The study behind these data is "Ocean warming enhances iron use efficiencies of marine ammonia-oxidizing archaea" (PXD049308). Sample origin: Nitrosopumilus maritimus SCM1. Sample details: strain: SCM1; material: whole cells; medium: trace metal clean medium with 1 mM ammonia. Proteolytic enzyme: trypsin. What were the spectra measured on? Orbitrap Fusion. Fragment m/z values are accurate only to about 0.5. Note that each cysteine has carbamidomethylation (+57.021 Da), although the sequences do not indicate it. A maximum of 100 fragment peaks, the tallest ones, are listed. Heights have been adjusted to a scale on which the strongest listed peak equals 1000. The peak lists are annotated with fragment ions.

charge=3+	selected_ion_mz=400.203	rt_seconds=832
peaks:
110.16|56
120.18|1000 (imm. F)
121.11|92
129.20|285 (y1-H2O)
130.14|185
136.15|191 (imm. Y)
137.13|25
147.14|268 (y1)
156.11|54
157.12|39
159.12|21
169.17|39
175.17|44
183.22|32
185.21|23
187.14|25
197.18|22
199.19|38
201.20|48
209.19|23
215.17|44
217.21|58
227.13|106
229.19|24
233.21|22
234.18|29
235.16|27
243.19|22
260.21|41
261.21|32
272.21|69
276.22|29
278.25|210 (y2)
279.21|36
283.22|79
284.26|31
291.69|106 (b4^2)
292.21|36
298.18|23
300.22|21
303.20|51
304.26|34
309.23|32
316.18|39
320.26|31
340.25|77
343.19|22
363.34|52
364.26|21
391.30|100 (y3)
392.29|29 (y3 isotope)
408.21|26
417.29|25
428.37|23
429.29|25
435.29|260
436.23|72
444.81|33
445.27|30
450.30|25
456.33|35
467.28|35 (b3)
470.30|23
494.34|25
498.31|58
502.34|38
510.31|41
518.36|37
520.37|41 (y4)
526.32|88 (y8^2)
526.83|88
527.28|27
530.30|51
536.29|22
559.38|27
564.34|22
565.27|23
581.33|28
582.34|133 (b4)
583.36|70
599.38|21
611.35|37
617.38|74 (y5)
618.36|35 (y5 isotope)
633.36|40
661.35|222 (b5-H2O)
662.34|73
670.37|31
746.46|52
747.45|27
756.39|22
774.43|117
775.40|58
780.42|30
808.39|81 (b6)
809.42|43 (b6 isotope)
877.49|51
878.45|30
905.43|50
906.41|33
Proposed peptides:
1) FYRDPEIMK (confident)
Modifications: none; Elemental formula: C55H83N13O15S; Share of listed intensity explained: 45%; Cleavages seen: 7 of 8; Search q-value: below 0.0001; From protein: Thymidylate synthase complementing protein ThyX (Nmar_0698, A9A4A5); Location: 136-144; Observed mass: 1197.587 Da